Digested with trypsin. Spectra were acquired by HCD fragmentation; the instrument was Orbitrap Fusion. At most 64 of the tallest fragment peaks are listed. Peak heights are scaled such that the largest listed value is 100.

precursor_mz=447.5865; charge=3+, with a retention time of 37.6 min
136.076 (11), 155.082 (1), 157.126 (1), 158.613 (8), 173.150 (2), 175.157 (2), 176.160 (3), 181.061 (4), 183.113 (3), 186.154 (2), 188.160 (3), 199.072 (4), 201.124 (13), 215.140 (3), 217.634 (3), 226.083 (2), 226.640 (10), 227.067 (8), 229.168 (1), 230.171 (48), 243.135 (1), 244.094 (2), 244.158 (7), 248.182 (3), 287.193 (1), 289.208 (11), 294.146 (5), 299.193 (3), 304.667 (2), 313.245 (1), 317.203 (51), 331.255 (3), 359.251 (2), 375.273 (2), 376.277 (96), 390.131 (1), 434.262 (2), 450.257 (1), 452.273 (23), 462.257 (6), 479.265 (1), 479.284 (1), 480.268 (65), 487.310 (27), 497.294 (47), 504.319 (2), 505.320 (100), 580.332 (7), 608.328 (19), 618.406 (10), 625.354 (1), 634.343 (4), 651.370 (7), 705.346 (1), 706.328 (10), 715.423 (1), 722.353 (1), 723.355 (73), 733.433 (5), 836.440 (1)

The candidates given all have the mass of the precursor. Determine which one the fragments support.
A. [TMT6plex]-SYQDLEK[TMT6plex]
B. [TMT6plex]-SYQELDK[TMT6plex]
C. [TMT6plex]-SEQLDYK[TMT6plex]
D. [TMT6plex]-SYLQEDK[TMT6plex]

Answer: A, [TMT6plex]-SYQDLEK[TMT6plex]. Compare the matched b and y ions: 9 for A, 5 for B, 2 for C and 3 for D.

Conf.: very strong, 99%
Peak assignments: 136.076 Imm-Y; 215.140 int. LE-CO; 230.171 whole tag; 243.135 int. LE; 244.094 int. QD; 244.158 y2-H2O++; 289.208 a1+; 317.203 b1+; 359.251 y1-NH3+; 376.277 y1+; 452.273 a2+; 462.257 b2-H2O+; 480.268 b2+; 487.310 y2-H2O+; 505.320 y2+; 580.332 a3+; 608.328 b3+; 618.406 y3+; 705.346 b4-H2O+; 706.328 b4-NH3+; 715.423 y4-H2O+; 723.355 b4+; 733.433 y4+; 836.440 b5+